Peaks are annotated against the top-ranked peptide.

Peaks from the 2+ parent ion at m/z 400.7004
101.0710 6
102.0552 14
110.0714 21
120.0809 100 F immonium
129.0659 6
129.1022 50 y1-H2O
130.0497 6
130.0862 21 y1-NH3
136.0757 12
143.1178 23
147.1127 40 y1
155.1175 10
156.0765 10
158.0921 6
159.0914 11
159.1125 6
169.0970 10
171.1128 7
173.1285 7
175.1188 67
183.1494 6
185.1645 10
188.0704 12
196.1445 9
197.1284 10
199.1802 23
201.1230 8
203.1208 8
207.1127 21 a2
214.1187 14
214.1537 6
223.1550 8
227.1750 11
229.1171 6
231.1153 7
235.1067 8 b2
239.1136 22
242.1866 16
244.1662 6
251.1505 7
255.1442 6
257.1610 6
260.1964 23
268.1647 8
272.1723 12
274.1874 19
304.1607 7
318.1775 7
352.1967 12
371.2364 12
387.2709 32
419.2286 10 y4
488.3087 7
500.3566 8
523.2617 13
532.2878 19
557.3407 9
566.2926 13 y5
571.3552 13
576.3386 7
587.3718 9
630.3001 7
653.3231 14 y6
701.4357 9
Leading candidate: FSFANSK
Match probability: 0.35
Could also be: FSFTGNK (0.30)

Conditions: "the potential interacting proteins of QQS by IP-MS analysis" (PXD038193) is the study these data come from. The biological source of the sample is Arabidopsis thaliana. The sample: material: anthers; time: flower stage 12-15; genotype: QQS overexpression (35S:QQS-Flag); extract: anti-FLAG immunoprecipitation. Enzyme: trypsin. Instrument and fragmentation method: LTQ, HCD.